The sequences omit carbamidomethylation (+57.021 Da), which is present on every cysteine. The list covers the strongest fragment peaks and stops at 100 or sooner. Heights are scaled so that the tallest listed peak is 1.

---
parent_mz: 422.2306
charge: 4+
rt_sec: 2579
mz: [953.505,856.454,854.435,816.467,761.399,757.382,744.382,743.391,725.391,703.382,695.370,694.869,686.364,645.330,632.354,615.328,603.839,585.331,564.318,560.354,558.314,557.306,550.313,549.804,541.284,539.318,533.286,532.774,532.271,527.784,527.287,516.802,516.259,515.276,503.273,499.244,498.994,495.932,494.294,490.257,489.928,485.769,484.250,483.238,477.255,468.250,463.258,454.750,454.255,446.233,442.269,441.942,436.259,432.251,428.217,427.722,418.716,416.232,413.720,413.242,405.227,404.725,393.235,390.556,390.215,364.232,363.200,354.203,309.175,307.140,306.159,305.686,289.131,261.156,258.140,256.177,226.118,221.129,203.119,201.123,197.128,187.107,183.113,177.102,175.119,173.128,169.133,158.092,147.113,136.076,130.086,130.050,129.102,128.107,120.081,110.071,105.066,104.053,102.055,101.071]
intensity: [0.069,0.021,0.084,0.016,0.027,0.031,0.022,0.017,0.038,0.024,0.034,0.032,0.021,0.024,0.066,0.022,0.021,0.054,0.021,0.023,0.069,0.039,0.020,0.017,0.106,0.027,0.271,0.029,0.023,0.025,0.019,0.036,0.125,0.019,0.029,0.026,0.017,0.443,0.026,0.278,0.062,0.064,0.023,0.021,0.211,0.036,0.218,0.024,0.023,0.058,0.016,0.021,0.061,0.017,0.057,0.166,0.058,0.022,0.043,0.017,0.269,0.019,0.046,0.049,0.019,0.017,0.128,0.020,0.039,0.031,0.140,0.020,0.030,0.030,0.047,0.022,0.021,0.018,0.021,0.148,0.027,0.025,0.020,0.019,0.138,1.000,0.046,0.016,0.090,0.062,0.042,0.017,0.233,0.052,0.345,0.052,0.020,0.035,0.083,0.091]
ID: SIPVRKEDEVQVMR
Chance of being right: 99%
Competing matches: nothing close
Modifications: none
Bond coverage: 9 of 13
Annotation: [(101.071, "Imm-Q"), (102.055, "Imm-E"), (104.053, "Imm-M"), (158.092, "y1-NH3"), (169.133, "internal PV-CO"), (173.128, "a2"), (175.119, "y1"), (183.113, "b2-H2O"), (197.128, "internal PV"), (201.123, "b2"), (203.119, "y3 2+"), (256.177, "internal VR"), (289.131, "y2-NH3"), (306.159, "y2"), (309.175, "b8 3+"), (405.227, "y3"), (454.255, "b8-H2O 2+"), (463.258, "b8 2+"), (495.932, "y12 3+"), (515.276, "y4-H2O"), (516.259, "y4-NH3"), (527.784, "b9 2+"), (533.286, "y4"), (615.328, "y5-NH3"), (632.354, "y5"), (645.330, "y10 2+"), (694.869, "y11 2+"), (695.370, "y11 2+ 13C"), (725.391, "internal PVRKED"), (743.391, "y12 2+"), (761.399, "y6")]

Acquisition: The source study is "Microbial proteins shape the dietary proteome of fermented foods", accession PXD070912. Experimental condition: material: tempeh; extract: SDS lysate, S-Trap tryptic peptides. The peptides come from proteins digested with trypsin. Mass spectrometer: Orbitrap Exploris 480. Fragmentation method: HCD.